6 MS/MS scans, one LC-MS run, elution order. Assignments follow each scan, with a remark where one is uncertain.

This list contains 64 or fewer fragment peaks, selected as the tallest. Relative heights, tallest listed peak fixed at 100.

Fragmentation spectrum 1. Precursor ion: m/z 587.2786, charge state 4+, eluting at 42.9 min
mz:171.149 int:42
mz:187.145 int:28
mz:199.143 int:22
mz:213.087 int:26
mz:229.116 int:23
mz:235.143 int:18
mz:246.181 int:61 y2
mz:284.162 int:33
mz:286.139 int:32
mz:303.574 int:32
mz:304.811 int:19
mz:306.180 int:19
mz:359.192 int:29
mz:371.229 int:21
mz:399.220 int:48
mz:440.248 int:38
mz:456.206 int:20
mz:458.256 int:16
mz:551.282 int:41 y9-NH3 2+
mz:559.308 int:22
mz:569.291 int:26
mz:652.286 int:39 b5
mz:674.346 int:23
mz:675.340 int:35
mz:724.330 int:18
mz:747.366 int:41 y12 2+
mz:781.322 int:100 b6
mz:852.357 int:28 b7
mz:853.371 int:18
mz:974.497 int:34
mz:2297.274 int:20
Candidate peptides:
- RYTC(+71.04)GEAPDYDKSQWLDVK with an M+1 precursor [weak, 60%]
- other [weak, 40%]

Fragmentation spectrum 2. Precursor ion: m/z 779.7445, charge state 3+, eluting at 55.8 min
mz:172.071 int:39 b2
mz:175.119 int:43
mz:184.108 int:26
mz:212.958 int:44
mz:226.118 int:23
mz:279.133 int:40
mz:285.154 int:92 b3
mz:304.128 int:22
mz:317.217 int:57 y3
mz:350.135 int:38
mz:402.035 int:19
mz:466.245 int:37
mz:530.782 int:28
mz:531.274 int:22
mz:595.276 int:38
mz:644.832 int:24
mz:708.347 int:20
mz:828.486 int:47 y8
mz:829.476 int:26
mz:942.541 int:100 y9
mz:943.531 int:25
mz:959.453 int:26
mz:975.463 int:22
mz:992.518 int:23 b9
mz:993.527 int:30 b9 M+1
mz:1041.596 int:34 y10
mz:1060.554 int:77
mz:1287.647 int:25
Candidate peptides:
- NGLLTEHNIC(+71.04)EVNGQNVIGLK with an M+1 precursor [strong, 90%]
Theoretical neutral mass: 2335.1954 Da
Backbone bonds with an ion: 7 of 20
Protein match: Syndecan binding protein (SDCBP, A0AAA9SP21)

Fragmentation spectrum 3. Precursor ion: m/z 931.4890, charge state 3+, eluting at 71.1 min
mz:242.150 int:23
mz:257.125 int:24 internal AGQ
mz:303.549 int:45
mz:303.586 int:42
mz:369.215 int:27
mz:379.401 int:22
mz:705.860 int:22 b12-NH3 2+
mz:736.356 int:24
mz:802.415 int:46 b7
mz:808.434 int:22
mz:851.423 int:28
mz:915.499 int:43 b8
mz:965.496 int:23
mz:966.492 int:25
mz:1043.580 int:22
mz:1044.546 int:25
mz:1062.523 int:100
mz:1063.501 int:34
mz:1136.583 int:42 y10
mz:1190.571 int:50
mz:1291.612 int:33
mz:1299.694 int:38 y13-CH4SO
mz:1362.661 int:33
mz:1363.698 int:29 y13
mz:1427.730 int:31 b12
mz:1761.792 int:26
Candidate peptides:
- FRAGQELLQQQQGGITAEVM(+15.99)MGILR with an M+2 precursor [weak, 55%]
- FRAGQELLQQQQGGITAEVMM(+15.99)GILR with an M+2 precursor [very weak, 35%]
The doubt is over which residue is modified.
Protein match: Secernin-2 (SCRN2, F1N3R0)

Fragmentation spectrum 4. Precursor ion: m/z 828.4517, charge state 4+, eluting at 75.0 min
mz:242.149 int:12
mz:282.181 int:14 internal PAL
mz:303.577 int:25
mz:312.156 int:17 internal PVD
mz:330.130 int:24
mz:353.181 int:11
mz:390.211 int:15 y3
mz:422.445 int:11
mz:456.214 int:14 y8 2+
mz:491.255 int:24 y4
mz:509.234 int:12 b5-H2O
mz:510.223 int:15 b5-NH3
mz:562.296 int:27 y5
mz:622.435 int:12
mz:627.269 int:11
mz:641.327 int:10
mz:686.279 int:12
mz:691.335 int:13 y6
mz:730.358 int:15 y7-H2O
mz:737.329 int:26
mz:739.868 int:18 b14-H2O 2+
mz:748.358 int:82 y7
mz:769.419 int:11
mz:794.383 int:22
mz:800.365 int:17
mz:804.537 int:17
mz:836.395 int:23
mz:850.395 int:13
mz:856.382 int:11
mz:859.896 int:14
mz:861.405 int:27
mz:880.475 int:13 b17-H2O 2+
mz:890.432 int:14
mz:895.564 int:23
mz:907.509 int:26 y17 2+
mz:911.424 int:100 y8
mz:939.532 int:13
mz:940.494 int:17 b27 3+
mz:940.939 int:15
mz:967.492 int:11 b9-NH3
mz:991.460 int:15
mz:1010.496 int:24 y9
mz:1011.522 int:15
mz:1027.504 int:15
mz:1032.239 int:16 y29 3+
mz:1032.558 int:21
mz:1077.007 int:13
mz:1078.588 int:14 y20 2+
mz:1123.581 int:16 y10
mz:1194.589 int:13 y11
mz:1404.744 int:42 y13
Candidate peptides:
- QSPVDIDTKAVVQDPALKPLALVYGEATSQR with an M+1 precursor [strong, 90%]
Theoretical neutral mass: 3308.7616 Da
Backbone bonds with an ion: 13 of 30
Protein match: Carbonic anhydrase (CA2, F1N0H3)

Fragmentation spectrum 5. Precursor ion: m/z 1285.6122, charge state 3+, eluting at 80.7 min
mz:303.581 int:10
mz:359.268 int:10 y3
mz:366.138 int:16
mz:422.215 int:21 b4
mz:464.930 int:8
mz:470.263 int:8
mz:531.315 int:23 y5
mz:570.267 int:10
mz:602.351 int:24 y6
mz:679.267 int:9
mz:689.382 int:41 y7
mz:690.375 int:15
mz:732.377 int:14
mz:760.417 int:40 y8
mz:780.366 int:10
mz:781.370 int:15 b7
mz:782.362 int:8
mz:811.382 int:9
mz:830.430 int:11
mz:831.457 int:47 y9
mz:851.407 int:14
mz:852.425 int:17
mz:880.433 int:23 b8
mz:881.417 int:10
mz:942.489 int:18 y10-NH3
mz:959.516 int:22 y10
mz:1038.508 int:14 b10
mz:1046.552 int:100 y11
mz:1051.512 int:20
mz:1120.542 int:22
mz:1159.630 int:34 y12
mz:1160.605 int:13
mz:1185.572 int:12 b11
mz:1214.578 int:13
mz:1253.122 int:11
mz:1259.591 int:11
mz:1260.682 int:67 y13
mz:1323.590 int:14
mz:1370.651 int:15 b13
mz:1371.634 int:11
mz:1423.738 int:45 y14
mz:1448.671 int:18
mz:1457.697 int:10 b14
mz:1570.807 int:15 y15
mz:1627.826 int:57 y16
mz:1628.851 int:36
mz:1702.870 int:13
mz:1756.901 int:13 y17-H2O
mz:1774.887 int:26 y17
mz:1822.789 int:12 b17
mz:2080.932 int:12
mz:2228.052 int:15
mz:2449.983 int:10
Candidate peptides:
- GVHQPFDVSAFNASYSDSGLFGFYTISQAASAGDVIK with an M+1 precursor [weak, 40%]
- GVHQPFDVSAFN(+0.98)ASYSDSGLFGFYTISQAASAGDVIK [very weak, 25%]
- other [very weak, 35%]
The 1 Da shift has two readings: isotope or deamidation.

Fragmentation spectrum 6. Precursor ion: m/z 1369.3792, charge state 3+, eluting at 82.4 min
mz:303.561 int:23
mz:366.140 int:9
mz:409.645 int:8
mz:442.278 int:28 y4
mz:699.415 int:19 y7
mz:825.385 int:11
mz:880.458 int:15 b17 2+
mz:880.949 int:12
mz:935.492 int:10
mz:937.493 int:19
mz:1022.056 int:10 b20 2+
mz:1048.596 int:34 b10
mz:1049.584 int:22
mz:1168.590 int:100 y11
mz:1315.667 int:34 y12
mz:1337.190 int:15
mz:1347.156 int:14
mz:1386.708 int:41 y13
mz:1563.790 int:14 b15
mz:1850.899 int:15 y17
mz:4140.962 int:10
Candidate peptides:
- LPVQGFGHLVPSSEDPVILGIVYDSVAFPEQDGSLPGLR with an M+1 precursor [strong, 90%]
Theoretical neutral mass: 4104.1208 Da
Backbone bonds with an ion: 10 of 38
Protein match: Protoporphyrinogen oxidase (PPOX, P56602)

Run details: The sample is from Bos taurus. Sample details: strain: German Holstein; material: kidney cortex and medulla; medium: total mixed ration, 15% crude protein. The protein sample was treated with trypsin for digestion. Analysis was carried out on Q Exactive HF.